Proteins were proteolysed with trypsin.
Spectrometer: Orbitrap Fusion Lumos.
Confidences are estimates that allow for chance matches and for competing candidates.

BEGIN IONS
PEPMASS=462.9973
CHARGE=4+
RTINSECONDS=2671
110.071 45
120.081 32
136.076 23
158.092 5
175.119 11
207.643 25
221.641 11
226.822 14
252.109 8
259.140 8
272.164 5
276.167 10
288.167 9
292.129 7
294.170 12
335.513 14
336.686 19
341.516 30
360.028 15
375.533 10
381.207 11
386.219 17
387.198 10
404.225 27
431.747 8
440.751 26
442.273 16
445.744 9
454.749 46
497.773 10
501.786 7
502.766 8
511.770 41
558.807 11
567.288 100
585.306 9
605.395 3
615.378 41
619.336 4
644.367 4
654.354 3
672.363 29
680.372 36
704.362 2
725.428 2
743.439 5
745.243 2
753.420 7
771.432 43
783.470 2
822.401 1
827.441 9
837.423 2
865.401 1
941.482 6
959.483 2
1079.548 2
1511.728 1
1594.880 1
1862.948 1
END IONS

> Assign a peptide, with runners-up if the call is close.
[TMTpro]-HTEVHNFIYQTR, 99%

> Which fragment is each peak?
{"110.07": "imm(H)", "120.08": "imm(F)", "136.08": "imm(Y)", "158.09": "y1-NH3", "175.12": "y1", "221.64": "b1 2+", "252.11": "internal HN", "259.14": "y2-NH3", "272.16": "b2 2+", "276.17": "y2", "292.13": "internal YQ", "336.69": "b3 2+", "341.52": "b6 3+", "386.22": "b4 2+", "387.20": "y3-NH3", "404.23": "y3", "442.27": "b1", "445.74": "b5-H2O 2+", "454.75": "b5 2+", "502.77": "b6-H2O 2+", "511.77": "b6 2+", "567.29": "y4", "585.31": "b7 2+", "644.37": "a3", "654.35": "b3-H2O", "672.36": "b3", "680.37": "y5", "743.44": "a4", "753.42": "b4-H2O", "771.43": "b4", "827.44": "y6", "941.48": "y7"}

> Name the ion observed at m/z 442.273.
That's b1 at m/z 442.273, in other words the first residue (H), charge 1+.

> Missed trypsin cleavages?
Missed sites: 0.

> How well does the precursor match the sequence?
Taking 462.9974 as the calculated m/z, the error equals -0.1 ppm.

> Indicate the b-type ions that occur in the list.
b1, b2, b3, b4, b5, b6 and b7.